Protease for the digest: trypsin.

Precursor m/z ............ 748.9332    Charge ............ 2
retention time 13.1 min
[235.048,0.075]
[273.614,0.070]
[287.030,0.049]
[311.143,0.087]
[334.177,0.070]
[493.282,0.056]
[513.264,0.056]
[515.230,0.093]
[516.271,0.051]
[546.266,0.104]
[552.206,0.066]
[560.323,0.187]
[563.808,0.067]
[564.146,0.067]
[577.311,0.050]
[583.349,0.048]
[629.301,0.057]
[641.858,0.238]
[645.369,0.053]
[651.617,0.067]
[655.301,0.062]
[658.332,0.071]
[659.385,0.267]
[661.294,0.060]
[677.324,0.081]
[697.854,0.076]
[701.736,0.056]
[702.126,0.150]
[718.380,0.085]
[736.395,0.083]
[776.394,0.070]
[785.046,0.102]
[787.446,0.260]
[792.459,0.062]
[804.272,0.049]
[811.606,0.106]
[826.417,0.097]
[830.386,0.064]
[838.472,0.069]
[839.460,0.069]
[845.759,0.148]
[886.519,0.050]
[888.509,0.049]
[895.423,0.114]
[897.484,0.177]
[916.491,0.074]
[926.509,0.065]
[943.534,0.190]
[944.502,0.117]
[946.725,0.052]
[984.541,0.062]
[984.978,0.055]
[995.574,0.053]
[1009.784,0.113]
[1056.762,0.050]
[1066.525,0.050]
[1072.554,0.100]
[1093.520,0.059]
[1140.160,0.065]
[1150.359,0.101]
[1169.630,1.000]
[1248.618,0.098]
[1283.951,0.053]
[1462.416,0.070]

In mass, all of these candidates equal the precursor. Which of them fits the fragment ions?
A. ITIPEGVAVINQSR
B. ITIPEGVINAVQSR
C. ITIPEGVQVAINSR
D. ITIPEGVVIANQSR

Answer: C
How many b and y ions does each candidate match? 6 for A, 7 for B, 9 for C and 6 for D.

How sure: 99%
Matched peaks:
ion	m/z
y5	560.32
y12^2+	641.86
y6	659.39
y7	787.45
b8	838.47
y8	886.52
y9-17	926.51
y9	943.53
y10	1072.55
y11	1169.63